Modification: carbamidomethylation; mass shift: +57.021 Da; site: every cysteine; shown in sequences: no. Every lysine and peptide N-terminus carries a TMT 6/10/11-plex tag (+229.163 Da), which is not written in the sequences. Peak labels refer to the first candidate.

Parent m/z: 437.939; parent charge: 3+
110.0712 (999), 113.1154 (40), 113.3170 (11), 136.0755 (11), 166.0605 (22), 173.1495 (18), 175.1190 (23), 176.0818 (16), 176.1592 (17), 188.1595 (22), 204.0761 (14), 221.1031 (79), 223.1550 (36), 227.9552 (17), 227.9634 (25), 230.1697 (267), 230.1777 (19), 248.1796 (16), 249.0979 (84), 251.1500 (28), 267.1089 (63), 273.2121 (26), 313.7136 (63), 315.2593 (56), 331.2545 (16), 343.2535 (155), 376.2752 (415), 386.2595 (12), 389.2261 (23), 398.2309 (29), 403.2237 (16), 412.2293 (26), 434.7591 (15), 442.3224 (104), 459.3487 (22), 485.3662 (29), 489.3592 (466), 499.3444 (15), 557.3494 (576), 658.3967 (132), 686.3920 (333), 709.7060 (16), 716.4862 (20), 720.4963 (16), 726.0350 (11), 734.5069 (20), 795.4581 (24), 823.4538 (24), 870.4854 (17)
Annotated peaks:
ion	m/z
imm H	110.0712
HL-CO internal	223.1550
intact tag	230.1697
EH-H2O internal	249.0979
HL internal	251.1500
EH internal	267.1089
y3²⁺	313.7136
a1	315.2593
b1	343.2535
y1	376.2752
b5-H2O²⁺	403.2237
b5²⁺	412.2293
b2	442.3224
y2	489.3592
b3	557.3494
a4	658.3967
b4	686.3920
a5	795.4581
b5	823.4538
y5	870.4854
Potential peptides: {"LVDEHLK": 0.99}
Formula: C54[13C]8H104N12[15N]2O16
Calculated mass: 1310.7964 Da
Matched intensity: 86%
Bond coverage: 6 of 6
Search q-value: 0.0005
Source protein: Sphingosine-1-phosphate lyase (Sply, Q9V7Y2)
Residues: 116-122
Measured neutral mass: 1310.795 Da
Order taken from the database: none

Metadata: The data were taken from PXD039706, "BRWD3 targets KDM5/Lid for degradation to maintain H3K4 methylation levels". Origin (species): Drosophila melanogaster. Protease used: trypsin. MS instrument: Orbitrap Fusion | fragmentation: HCD.